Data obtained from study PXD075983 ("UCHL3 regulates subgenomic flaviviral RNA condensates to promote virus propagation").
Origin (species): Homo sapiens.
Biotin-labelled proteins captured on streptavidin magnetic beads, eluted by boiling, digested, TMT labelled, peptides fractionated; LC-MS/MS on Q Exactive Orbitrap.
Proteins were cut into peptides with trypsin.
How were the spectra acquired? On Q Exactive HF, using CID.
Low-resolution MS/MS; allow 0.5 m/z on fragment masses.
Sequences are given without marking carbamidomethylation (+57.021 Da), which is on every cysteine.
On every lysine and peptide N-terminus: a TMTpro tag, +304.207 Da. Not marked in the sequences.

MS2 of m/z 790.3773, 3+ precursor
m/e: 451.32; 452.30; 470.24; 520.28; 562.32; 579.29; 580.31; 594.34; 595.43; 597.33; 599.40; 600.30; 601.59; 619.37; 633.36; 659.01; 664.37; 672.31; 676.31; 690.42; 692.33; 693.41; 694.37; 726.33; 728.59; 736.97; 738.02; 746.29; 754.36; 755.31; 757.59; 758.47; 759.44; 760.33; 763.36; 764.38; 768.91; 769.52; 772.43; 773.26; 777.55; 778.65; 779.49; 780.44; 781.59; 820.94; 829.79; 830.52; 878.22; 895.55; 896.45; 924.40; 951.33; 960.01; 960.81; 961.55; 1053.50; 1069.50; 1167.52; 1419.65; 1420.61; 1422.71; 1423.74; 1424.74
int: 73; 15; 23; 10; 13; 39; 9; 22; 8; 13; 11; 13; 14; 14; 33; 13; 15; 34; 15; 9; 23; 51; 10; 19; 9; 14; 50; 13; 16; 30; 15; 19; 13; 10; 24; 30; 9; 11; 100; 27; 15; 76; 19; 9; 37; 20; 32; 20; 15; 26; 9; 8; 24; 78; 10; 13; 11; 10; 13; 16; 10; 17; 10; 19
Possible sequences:
- SGAIMCENCM[+15.9949]TTNQK (secure)
Mods: oxidation on M10 | Molecular formula: C82[13C]14H163N23[15N]4O33S4 | Theoretical neutral mass: 2368.1141 Da | Error: -1.7 ppm | Intensity explained: 38% | Source protein: Transcriptional repressor p66-alpha (GATAD2A, Q86YP4) | Residues: 433-447 | Taxon: Homo sapiens | Observed mass: 2368.110 Da
Marked peaks: y1 at 451.32, y1 13C at 452.30, b3 at 520.28, y2-NH3 at 562.32, y2 at 579.29, y2 13C at 580.31, b4 at 633.36, y8++ at 659.01, b9++ at 664.37, y3 at 693.41, y3 13C at 694.37, b10++ at 738.02, b5 at 764.38, b12-H2O++ at 829.79, y5 at 895.55, y5 13C at 896.45, b6 at 924.40, b14++ at 960.01, b7 at 1053.50, b8 at 1167.52